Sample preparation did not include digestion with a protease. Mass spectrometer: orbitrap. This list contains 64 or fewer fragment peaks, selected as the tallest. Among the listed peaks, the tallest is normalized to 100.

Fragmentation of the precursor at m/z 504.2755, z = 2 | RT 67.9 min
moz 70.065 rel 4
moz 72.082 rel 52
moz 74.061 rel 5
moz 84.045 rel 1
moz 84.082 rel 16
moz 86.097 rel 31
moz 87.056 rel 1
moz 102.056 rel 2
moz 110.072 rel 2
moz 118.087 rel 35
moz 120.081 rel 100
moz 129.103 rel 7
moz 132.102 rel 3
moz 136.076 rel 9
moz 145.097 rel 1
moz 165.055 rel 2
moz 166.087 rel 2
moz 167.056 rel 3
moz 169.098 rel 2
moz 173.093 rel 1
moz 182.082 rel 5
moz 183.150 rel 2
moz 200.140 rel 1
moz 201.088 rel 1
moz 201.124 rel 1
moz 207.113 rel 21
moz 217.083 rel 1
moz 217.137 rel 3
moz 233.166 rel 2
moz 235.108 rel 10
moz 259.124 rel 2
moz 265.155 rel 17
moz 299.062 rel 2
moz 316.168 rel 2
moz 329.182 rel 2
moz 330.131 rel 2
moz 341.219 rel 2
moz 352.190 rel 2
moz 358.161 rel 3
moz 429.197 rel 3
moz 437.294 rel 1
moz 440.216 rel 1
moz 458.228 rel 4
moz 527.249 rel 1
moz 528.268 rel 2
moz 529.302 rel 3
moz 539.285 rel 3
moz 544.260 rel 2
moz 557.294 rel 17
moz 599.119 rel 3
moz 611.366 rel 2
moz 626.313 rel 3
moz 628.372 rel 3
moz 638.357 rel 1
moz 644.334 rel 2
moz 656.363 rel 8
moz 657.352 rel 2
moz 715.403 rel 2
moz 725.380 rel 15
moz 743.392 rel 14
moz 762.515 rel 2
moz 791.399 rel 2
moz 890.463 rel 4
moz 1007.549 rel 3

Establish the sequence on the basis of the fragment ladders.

The neutral mass is 1006.536 Da for the 2+ precursor at m/z 504.2755.

y fragments, read from the C-terminus, starting with one water and one proton (19.018):
y1 118.087: +99.069 = V
y2 265.155: +147.068 = F
y3 352.190: +87.035 = S
Spacing between the final y ion and MH+: 655.35 = a gap that this step does not resolve

The b series is read from the N-terminus and starts from a proton (1.007):
b2 200.140: +199.133 = a gap (could be A + K, in either order)
b3 329.182: +129.042 = E
b4 458.228: +129.046 = E
b5 557.294: +99.066 = V
b6 656.363: +99.069 = V
b7 743.392: +87.029 = S
b8 890.463: +147.071 = F
The gap from the last b ion to the whole peptide (MH+, less water) is 99.07, which corresponds to V

Partial sequence: [199.133]EEVVSFV.

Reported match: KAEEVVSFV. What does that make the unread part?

KA accounts for the 199.133 gap (calc. 199.132).
Calculated mass 1006.534 Da; observed 1006.536 Da.

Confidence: very high
Assigned peaks: [(72.082, "V immonium"), (84.045, "E-H2O immonium"), (84.082, "K-NH3 immonium"), (102.056, "E immonium"), (118.087, "y1"), (120.081, "F immonium"), (173.093, "internal AE-CO"), (200.140, "b2"), (201.088, "internal AE"), (207.113, "internal SF-CO"), (235.108, "internal SF"), (265.155, "y2"), (329.182, "b3"), (330.131, "internal AEE"), (352.190, "y3"), (358.161, "internal EEV"), (429.197, "internal AEEV"), (440.216, "b4-H2O"), (458.228, "b4"), (529.302, "a5"), (539.285, "b5-H2O"), (557.294, "b5"), (628.372, "a6"), (638.357, "b6-H2O"), (656.363, "b6"), (715.403, "a7"), (725.380, "b7-H2O"), (743.392, "b7"), (890.463, "b8"), (1007.549, "precursor")]